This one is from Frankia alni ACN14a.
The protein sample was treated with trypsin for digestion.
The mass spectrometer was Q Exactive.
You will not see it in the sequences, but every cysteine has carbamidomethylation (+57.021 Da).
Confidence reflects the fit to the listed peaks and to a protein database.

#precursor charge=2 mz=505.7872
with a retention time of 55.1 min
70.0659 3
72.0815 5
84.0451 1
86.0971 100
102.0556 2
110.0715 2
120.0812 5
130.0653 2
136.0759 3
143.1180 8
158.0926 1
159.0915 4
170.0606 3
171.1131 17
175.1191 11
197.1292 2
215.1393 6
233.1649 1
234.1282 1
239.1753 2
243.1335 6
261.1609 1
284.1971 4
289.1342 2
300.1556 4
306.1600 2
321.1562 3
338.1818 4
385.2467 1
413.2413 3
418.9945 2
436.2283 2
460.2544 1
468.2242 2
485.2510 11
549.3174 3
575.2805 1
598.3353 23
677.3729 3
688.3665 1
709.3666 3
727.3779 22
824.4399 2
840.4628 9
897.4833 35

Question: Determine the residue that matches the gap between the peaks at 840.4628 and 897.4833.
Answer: It works out to 57.0205, which fits glycine (G) (residue mass 57.0215).

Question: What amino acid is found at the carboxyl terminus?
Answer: Arginine (R).

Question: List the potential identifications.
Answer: IGLELFYR (almost certain)

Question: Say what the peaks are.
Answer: 84.0451 imm E-H2O; 86.0971 imm L/I; 102.0556 imm E; 120.0812 imm F; 136.0759 imm Y; 143.1180 a2+; 158.0926 y1-NH3+; 171.1131 b2+; 175.1191 y1+; 215.1393 int(LE-CO); 233.1649 int(LF-CO); 243.1335 int(LE); 261.1609 int(LF); 284.1971 b3+; 300.1556 int(GLE); 321.1562 y2-NH3+; 338.1818 y2+; 385.2467 a4+; 413.2413 b4+; 468.2242 y3-NH3+; 485.2510 y3+; 598.3353 y4+; 709.3666 y5-H2O+; 727.3779 y5+; 840.4628 y6+; 897.4833 y7+
Looks chimeric with: WFQLGFGR/2 at m/z 505.76, with 436.2283 y4+; 549.3174 y5+; 677.3729 y6+; 824.4399 y7+